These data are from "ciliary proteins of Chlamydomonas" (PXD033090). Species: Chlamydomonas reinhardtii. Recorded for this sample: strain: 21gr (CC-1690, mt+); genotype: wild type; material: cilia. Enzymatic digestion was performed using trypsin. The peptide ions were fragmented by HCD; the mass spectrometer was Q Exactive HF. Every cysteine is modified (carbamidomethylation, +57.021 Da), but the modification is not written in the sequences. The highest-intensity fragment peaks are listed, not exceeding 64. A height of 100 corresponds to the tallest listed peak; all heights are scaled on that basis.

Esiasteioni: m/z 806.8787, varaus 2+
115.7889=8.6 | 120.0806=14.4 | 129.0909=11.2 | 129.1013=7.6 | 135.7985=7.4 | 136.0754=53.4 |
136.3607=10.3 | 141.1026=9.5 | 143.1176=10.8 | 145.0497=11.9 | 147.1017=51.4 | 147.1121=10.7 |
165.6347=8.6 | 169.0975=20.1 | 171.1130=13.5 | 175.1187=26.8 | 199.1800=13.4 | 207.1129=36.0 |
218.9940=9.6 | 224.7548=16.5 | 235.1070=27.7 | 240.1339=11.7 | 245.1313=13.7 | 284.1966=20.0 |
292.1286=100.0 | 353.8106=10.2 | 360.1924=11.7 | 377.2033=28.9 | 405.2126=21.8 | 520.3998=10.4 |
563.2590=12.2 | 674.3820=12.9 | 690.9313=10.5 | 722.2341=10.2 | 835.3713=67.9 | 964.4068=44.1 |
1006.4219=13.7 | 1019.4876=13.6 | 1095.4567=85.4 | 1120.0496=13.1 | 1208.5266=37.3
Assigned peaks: y1 +R 175.12; y5 563.26; y8 +GNT 835.37; y9 +E 964.41; y10 +M 1095.46; y11 +L 1208.53; b2 +AY 235.11; b3 +G 292.13; b4 +L 405.21; a2 207.11; internal GL-CO 143.12; internal GL 171.11; internal LM 245.13; internal GLL 284.20; imm. Y 136.08
Peptide call: AYGLLMEGNTADAMR (firm)
Modifications: none
Elemental formula: C67H109N19O23S2
Explained intensity: 61%
Bond coverage: 8 of 14
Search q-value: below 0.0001